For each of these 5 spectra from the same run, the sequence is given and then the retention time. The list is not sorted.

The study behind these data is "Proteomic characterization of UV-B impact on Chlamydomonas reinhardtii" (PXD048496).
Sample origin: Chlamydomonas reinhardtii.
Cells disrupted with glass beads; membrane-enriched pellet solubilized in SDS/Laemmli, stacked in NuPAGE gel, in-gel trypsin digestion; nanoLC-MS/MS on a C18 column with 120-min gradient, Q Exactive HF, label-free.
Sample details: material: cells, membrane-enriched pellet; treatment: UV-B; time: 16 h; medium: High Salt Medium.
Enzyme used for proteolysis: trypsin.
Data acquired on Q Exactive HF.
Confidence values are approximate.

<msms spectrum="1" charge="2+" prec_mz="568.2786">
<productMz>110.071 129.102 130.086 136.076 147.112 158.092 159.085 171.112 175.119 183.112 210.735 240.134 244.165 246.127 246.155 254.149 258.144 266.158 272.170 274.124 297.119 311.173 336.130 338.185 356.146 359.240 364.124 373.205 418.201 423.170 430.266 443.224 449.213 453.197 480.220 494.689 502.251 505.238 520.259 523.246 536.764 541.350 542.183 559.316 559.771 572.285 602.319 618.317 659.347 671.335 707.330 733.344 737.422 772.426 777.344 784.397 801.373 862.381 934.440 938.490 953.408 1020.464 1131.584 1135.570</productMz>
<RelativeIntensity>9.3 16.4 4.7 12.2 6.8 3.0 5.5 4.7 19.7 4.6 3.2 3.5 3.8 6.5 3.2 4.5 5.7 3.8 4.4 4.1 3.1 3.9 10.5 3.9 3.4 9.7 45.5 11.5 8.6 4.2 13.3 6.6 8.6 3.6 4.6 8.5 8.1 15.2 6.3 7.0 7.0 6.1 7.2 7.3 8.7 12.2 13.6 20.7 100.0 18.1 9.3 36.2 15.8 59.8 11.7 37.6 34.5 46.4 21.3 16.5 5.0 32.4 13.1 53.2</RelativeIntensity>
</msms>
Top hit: (pyro)-QDHLGGADALR [98%]
Peaks accounted for: 110.071 immonium H; 158.092 y1-NH3; 175.119 y1; 336.130 a3; 359.240 y3; 364.124 b3; 602.319 y6; 659.347 y7; 772.426 y8
RT: 16.0 min

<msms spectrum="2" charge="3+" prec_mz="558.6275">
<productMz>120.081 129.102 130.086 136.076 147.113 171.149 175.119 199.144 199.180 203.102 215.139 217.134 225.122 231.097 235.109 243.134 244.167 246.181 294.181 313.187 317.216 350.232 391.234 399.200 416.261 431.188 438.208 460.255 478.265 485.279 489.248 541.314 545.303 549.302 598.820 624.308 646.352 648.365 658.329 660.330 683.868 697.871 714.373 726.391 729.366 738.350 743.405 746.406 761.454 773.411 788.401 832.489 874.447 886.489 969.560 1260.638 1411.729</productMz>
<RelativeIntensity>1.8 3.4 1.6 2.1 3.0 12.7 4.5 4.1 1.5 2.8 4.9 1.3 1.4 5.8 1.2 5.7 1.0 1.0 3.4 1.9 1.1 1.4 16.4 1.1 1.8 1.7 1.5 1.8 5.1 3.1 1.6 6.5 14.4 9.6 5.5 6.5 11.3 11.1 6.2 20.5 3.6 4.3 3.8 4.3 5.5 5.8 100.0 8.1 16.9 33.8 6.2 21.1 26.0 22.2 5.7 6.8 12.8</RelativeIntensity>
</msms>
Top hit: VVNTGSM(ox)HALVASPFK [99%]
Peaks accounted for: 120.081 immonium F; 129.102 y1-H2O; 130.086 y1-NH3; 147.113 y1; 171.149 a2; 199.144 b2; 294.181 y2; 313.187 b3; 391.234 y3; 460.255 y4-H2O; 478.265 y4; 485.279 y9^2; 549.302 y5; 648.365 y6; 729.366 y14-H2O^2; 761.454 y7; 832.489 y8; 969.560 y9; 1260.638 y12; 1411.729 y14-CH4SO
Likely interfering peptide: ELMPTEQLR/2 at m/z 558.79, with 175.119 y1; 243.134 b2; 416.261 y3; 545.303 y4; 646.352 y5; 743.405 y6; 874.447 y7
RT: 22.6 min

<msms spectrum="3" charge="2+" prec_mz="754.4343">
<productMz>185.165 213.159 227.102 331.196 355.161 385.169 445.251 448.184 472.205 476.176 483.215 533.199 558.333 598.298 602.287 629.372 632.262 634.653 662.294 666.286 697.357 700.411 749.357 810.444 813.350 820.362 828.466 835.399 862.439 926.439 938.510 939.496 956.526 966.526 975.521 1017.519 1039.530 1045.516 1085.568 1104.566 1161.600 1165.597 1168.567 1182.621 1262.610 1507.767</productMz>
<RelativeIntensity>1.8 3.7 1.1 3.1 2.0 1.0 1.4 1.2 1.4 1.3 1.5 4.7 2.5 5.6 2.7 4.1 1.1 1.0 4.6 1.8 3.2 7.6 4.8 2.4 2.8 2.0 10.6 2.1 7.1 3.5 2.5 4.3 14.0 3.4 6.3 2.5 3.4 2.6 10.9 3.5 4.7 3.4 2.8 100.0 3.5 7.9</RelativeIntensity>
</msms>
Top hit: LVIPEQQAALQAAR [99%]
Peaks accounted for: 185.165 a2; 213.159 b2; 227.102 internal PE; 355.161 internal PEQ; 445.251 y4; 558.333 y5; 629.372 y6; 700.411 y7; 828.466 y8; 939.496 y9-NH3; 956.526 y9; 1085.568 y10; 1165.597 y11-NH3; 1182.621 y11
RT: 34.1 min

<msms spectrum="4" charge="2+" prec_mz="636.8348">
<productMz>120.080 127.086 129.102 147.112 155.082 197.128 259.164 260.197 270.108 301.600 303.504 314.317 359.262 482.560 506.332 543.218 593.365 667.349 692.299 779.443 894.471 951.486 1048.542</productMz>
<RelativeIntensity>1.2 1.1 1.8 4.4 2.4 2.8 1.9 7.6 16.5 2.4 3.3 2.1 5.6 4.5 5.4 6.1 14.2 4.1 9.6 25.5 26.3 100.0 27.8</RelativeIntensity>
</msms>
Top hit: (pyro)-QLPGDWSFVLK [99%]
Peaks accounted for: 120.080 immonium F; 127.086 internal PG-CO; 129.102 y1-H2O; 147.112 y1; 155.082 internal PG; 197.128 a2; 260.197 y2; 270.108 internal PGD; 359.262 y3; 506.332 y4; 543.218 internal PGDWS; 593.365 y5; 779.443 y6; 894.471 y7; 951.486 y8; 1048.542 y9
RT: 103.8 min

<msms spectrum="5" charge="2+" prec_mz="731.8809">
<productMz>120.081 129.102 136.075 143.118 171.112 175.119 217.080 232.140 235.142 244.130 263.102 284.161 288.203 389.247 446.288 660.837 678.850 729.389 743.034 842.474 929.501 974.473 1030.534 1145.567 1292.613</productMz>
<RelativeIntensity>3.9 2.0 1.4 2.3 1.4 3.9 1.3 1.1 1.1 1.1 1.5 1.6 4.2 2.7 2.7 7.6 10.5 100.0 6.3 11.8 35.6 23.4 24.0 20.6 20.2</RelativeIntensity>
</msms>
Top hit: AVFDTSLPQDTIR [99%]
Peaks accounted for: 120.081 immonium F; 143.118 a2; 171.112 b2; 175.119 y1; 217.080 internal DT; 263.102 internal FD; 288.203 y2; 389.247 y3; 729.389 y6; 842.474 y7; 929.501 y8; 1030.534 y9; 1145.567 y10
RT: 42.4 min